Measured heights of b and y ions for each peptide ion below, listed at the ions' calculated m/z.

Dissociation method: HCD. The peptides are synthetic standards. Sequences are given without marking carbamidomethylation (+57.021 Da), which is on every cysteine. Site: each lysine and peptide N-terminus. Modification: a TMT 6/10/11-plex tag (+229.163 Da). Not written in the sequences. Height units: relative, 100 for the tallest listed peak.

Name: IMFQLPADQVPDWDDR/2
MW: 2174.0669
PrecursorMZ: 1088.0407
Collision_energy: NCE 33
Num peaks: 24
175.119 50 y1
290.146 77 y2
343.254 64 b1
405.173 6 y3
474.295 58 b2
573.247 2 y9²⁺
591.252 77 y4
621.363 45 b3
706.279 3 y5
749.422 100 b4
803.332 31 y6
862.506 61 b5
902.400 6 y7
959.559 1 b6
1030.459 35 y8
1216.523 4 y10
1273.681 9 b9
1313.576 48 y11
1372.750 7 b10
1426.660 11 y12
1554.718 4 y13
1584.829 3 b12
1701.787 6 y14
1832.827 7 y15

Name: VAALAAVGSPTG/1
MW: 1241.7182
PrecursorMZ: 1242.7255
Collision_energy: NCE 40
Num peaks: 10
177.087 2 y2
274.140 7 y3
329.239 47 b1
400.276 73 b2
471.313 100 b3
584.397 60 b4
655.434 47 b5
726.471 17 b6
825.540 2 b7
882.561 1 b8

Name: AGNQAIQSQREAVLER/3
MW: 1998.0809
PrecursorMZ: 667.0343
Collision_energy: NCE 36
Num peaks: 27
175.119 100 y1
301.207 16 b1
304.162 8 y2
358.229 7 b2
417.246 10 y3
472.272 10 b3
500.780 3 y8²⁺
516.314 7 y4
544.296 9 y9²⁺
587.351 20 y5
600.330 36 b4
608.326 3 y10²⁺
642.354 12 b10²⁺
664.868 3 y11²⁺
671.367 58 b5
700.386 11 y12²⁺
706.876 12 b11²⁺
716.394 18 y6
742.394 44 b12²⁺
764.416 7 y13²⁺
784.451 33 b6
791.929 61 b13²⁺
821.437 6 y14²⁺
848.471 36 b14²⁺
849.948 24 y15²⁺
912.510 30 b7
912.992 82 b15²⁺